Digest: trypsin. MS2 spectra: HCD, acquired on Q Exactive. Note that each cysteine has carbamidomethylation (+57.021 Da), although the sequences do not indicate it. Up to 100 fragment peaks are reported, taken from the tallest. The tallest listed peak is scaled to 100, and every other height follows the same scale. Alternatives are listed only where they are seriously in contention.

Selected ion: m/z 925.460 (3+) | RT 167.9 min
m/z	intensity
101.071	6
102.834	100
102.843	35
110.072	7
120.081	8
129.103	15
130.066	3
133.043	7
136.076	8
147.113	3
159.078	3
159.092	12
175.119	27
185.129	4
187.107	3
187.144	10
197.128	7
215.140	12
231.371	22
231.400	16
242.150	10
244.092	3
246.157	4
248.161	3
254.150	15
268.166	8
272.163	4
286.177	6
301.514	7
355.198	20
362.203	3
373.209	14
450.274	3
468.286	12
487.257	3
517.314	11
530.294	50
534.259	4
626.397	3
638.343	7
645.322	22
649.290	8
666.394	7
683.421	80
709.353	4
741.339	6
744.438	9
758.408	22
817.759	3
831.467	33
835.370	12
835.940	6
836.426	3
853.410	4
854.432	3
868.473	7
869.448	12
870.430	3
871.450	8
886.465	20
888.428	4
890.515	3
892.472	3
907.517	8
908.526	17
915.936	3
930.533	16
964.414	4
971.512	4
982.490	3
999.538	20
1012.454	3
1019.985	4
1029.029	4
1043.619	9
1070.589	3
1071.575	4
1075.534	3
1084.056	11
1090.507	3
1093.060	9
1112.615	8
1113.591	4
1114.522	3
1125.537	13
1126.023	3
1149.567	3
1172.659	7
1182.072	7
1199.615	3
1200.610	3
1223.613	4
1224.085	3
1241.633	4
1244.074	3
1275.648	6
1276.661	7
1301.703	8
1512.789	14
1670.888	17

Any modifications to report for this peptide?
No.

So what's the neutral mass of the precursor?
It comes to 2773.358 Da, via (m/z − 1.00728) × 3.

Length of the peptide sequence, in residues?
It contains 25 residues.

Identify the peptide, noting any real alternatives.
1. LKLSDWQGAIESCSEALQIDPANTK - 0.99

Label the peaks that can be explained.
101.071 Q immonium, 129.103 y1-18, 133.043 C(cam) immonium, 147.113 y1, 159.092 W immonium, 242.150 int(GAI), 248.161 y2, 362.203 y3, 530.294 y5, 645.322 y6, 758.408 y7, 854.432 b7-17, 869.448 y8-17, 886.465 y8, 888.428 b16^2, 982.490 b9-17, 999.538 b9, 1070.589 y10, 1112.615 b10, 1114.522 b20-17^2, 1199.615 y11, 1200.610 y11 isotope

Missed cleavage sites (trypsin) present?
Yes; the enzyme missed 1, after K2.

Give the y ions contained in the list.
y1, y2, y3, y5, y6, y7, y8, y10 and y11.

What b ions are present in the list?
b9, b10 and b16.